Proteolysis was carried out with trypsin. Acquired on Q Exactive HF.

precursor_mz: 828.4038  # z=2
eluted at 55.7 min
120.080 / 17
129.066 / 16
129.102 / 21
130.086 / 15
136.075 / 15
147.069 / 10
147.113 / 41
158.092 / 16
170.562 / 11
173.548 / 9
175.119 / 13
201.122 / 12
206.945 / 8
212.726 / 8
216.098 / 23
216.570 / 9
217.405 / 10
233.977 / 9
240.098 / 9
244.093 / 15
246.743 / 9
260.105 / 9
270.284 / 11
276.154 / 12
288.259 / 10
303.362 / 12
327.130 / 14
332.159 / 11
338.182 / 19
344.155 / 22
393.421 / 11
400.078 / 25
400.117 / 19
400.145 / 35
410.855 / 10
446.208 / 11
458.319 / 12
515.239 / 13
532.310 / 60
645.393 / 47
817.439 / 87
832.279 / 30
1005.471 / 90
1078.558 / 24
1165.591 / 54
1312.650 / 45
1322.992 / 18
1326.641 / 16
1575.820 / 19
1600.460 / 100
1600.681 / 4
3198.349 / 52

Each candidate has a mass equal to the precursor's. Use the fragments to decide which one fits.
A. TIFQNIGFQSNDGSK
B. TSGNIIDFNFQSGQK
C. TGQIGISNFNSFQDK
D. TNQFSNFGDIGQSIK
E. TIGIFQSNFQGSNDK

Which one? D, TNQFSNFGDIGQSIK.

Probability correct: 0.99
Fragment ions: 120.080: imm F, 129.102: y1-H2O, 130.086: y1-NH3, 147.113: y1, 216.098: b2, 327.130: b3-NH3, 344.155: b3, 532.310: y5, 645.393: y6, 817.439: y8, 1078.558: y10, 1165.591: y11, 1312.650: y12